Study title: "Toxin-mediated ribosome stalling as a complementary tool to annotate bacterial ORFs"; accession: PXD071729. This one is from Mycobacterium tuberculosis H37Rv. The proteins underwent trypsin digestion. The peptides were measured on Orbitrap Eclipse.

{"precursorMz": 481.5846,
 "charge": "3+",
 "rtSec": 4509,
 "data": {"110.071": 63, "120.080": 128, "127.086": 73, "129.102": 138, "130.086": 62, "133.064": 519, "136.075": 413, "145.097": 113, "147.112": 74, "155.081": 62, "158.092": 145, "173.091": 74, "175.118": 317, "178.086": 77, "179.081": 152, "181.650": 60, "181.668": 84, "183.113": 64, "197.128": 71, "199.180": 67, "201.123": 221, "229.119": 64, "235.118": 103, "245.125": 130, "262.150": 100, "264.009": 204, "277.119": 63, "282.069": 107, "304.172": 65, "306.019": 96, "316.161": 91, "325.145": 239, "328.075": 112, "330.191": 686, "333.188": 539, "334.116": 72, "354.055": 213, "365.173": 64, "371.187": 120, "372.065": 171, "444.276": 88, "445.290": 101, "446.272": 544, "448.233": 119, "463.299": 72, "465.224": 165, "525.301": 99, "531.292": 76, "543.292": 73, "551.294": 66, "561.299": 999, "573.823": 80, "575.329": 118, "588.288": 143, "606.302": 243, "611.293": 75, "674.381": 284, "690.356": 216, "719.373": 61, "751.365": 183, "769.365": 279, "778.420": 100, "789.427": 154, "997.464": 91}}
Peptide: GTPHGGVYLDIASR
Probability: 99%
Mods: none; Molecular formula: C63H99N19O20; Calculated monoisotopic mass: 1441.7314 Da; Mass error: +0.4 ppm; Matched intensity: 49%; Bonds covered: 7 of 13; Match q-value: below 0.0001; Protein: Probable succinate dehydrogenase [iron-sulfur subunit] (Succinic dehydrogenase) (Rv0248c, O53670); Organism: Mycobacterium tuberculosis; Precursor neutral mass: 1441.732 Da; Residues the ladder does not order: G1-V7
Peak identities: {"Imm-H": 110.071, "Imm-Y": 136.075, "y1-NH3": 158.092, "y1": 175.118, "int LD-CO": 201.123, "int LD": 229.119, "int PH": 235.118, "y2-NH3": 245.125, "y2": 262.150, "y3-NH3": 316.161, "y3": 333.188, "y4": 446.272, "int PHGGV": 448.233, "y5-H2O": 543.292, "y5": 561.299, "b7-H2O": 588.288, "b7": 606.302, "int PHGGVY": 611.293, "y6": 674.381, "b8-H2O": 751.365, "b8": 769.365, "b10": 997.464}